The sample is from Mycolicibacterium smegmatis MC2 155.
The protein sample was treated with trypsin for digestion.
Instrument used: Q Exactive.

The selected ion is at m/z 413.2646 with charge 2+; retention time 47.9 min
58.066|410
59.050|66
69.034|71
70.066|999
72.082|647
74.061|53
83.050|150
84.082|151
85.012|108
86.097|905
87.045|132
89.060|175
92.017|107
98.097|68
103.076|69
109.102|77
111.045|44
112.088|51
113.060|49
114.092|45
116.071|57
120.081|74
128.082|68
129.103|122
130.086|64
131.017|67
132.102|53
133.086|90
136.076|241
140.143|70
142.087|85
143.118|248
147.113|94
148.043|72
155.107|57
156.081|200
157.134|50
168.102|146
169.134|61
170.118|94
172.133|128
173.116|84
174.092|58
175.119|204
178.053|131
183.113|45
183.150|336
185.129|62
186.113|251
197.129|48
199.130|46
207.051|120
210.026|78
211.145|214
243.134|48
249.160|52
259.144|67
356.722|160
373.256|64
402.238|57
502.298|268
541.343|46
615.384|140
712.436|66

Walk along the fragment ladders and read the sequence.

Given a precursor m/z of 413.2646 and a charge of 2+, the neutral mass equals 824.515 Da.

y series, C-terminal residue first, counted from water plus a proton (19.018):
y1 175.119: +156.101 = R
y3 373.256: +198.137 = maybe V + V
y4 502.298: +129.042 = E
y5 615.384: +113.086 = L/I
y6 712.436: +97.052 = P
Step from the last y ion to MH+: 113.09 = L/I

Combined: LPLE[gap 198.137]R. These steps give only the mass of each gap. Any L could be I.

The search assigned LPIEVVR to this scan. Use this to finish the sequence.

- VV: calculated 198.137, observed 198.137
Calculated mass 824.512 Da; observed 824.515 Da.

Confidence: 0.98
Interpreted peaks: {"y1": 175.119, "y3": 373.256, "y4": 502.298, "y5": 615.384, "y6": 712.436, "y6^2": 356.722, "b2": 211.145, "a2": 183.150, "int(IE)": 243.134, "Imm-P": 70.066, "Imm-V": 72.082, "Imm-L/I": 86.097, "Imm-R-17": 112.088}